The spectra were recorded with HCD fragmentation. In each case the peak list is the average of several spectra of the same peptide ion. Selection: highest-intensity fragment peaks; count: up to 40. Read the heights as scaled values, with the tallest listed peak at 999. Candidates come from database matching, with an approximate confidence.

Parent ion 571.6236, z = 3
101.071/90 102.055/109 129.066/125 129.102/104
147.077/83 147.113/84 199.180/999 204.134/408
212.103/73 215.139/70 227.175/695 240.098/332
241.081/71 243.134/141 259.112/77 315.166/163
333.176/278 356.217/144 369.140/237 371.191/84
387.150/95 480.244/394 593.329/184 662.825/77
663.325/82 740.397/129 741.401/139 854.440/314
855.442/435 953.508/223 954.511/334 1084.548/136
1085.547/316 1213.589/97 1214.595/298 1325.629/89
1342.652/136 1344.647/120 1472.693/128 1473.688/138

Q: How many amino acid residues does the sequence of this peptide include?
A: 14 residues in total.

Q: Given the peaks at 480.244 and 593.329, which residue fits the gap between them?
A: Difference 113.085, in line with leucine or isoleucine (L/I) (residue mass 113.084).

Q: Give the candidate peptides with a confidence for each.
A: LLEQEM[+15.9949]VNFLFEGK - near certain

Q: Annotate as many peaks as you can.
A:
101.071 immonium Q
102.055 immonium E
129.102 y1-H2O
147.113 y1
199.180 a2
204.134 y2
215.139 internal LE-CO
227.175 b2
243.134 internal LE
315.166 y3-H2O
333.176 y3
356.217 b3
369.140 internal EQE-H2O
371.191 internal LEQ
387.150 internal EQE
480.244 y4
593.329 y5
740.397 y6
854.440 y7
953.508 y8

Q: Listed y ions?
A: y1, y2, y3, y4, y5, y6, y7 and y8.